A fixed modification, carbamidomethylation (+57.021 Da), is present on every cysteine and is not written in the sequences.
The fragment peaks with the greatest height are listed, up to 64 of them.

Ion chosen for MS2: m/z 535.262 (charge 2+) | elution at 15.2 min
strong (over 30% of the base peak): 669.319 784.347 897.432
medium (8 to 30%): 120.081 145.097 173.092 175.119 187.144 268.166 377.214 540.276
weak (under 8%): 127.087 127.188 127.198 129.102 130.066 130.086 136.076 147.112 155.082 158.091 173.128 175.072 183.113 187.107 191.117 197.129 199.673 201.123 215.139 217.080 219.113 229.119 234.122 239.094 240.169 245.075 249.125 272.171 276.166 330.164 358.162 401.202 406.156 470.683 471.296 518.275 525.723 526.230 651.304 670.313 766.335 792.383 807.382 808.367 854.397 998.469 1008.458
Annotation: 175.119 -> y1 | 276.166 -> y2 | 377.214 -> y3 | 540.276 -> y4 | 669.319 -> y5 | 784.347 -> y6 | 897.432 -> y7 | 998.469 -> y8 | 173.092 -> b2 | 401.202 -> b4 | 158.091 -> y1-NH3 | 651.304 -> y5-H2O | 766.335 -> y6-H2O | 155.082 -> b2-H2O | 268.166 -> b3-H2O | 145.097 -> a2 | 187.144 -> int TI-CO | 197.129 -> int TI-H2O | 201.123 -> int ID-CO | 215.139 -> int TI | 217.080 -> int DE-CO | 229.119 -> int ID | 245.075 -> int DE | 330.164 -> int TID | 358.162 -> int IDE | 136.076 -> imm(Y)
Candidate peptides:
* ATIDEYTTR: very strong, 99%
Molecular formula: C45H72N12O18
Calculated monoisotopic mass: 1068.5088 Da
Bond coverage: 8 of 8
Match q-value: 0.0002
Protein match: DNA-binding protein P3A2 (AWC38_SpisGene14211, A0A2B4RYH6)
Location: 89-97
Organism: Stylophora pistillata
Order taken from the database: none

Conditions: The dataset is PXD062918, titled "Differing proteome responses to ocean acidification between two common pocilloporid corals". Species of origin: Stylophora pistillata. Sample conditions: material: whole body tissue; treatment: seawater pCO2 ~480 ppm (control); time: 62 days; medium: seawater at 28 C; method: Q Exactive HF, label-free. The digest was prepared with trypsin. Ions fragmented via HCD.